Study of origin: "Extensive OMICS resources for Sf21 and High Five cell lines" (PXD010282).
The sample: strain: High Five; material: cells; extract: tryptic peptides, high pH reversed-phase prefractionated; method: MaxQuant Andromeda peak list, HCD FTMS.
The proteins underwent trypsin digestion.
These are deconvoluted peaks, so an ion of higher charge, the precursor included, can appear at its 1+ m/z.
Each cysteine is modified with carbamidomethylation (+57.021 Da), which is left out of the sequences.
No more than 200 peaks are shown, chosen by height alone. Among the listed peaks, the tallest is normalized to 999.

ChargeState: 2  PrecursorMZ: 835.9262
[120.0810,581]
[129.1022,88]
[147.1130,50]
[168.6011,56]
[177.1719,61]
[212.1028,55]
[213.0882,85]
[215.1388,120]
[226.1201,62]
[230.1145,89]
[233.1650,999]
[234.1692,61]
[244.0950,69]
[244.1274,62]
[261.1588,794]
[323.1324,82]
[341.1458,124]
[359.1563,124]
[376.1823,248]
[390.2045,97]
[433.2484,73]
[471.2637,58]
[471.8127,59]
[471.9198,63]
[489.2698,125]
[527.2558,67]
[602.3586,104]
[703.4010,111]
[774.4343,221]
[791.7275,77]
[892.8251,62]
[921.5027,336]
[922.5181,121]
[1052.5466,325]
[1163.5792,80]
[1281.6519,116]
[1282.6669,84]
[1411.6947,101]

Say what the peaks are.
120.08 = Imm-F | 129.10 = y1-H2O | 147.11 = y1 | 212.10 = internal TQ-H2O | 215.14 = internal TL | 230.11 = internal TQ | 233.17 = a2 | 234.17 = a2 isotope | 244.13 = y2-NH3 | 261.16 = b2 | 359.16 = y3-NH3 | 376.18 = y3 | 390.20 = b3 | 433.25 = internal FATL | 471.26 = y4-H2O | 489.27 = y4 | 602.36 = y5 | 703.40 = y6 | 774.43 = y7 | 921.50 = y8 | 1052.55 = y9 | 1163.58 = y10-NH3 | 1281.65 = y11

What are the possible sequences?
FLETQMFATLIDNK - very strong, 99%